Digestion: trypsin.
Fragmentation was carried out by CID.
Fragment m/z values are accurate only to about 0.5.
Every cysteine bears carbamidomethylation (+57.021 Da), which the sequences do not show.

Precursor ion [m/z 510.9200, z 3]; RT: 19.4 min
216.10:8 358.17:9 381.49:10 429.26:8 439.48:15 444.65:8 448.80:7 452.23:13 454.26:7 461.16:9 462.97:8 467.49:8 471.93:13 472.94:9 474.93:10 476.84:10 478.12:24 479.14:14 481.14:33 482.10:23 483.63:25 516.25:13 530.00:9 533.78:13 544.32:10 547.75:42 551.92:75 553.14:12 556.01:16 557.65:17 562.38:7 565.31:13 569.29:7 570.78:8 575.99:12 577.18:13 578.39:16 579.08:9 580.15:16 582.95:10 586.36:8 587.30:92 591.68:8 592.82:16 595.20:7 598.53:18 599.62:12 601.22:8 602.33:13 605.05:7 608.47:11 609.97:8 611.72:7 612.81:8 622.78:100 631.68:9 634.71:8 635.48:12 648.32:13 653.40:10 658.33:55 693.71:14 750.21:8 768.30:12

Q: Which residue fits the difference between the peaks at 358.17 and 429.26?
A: The residue matching the gap of 71.09 is alanine (A), residue mass 71.04.

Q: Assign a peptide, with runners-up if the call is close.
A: SGAAAAAGAGGGRPGSGMK
Confidence in the match: 0.99

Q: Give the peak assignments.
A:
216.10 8 b3
358.17 9 b5
381.49 10 ?
429.26 8 b6
439.48 15 ?
444.65 8 ?
448.80 7 ?
452.23 13 y10²⁺
454.26 7 ?
461.16 9 ?
462.97 8 ?
467.49 8 ?
471.93 13 ?
472.94 9 ?
474.93 10 ?
476.84 10 ?
478.12 24 ?
479.14 14 ?
481.14 33 ?
482.10 23 ?
483.63 25 ?
516.25 13 y12²⁺
530.00 9 ?
533.78 13 ?
544.32 10 ?
547.75 42 ?
551.92 75 y13²⁺
553.14 12 ?
556.01 16 ?
557.65 17 ?
562.38 7 ?
565.31 13 ?
569.29 7 ?
570.78 8 ?
575.99 12 ?
577.18 13 ?
578.39 16 ?
579.08 9 ?
580.15 16 ?
582.95 10 ?
586.36 8 ?
587.30 92 y14²⁺
591.68 8 ?
592.82 16 ?
595.20 7 ?
598.53 18 ?
599.62 12 ?
601.22 8 ?
602.33 13 ?
605.05 7 ?
608.47 11 ?
609.97 8 ?
611.72 7 ?
612.81 8 ?
622.78 100 y15²⁺
631.68 9 ?
634.71 8 ?
635.48 12 ?
648.32 13 ?
653.40 10 ?
658.33 55 y16²⁺
693.71 14 ?
750.21 8 ?
768.30 12 ?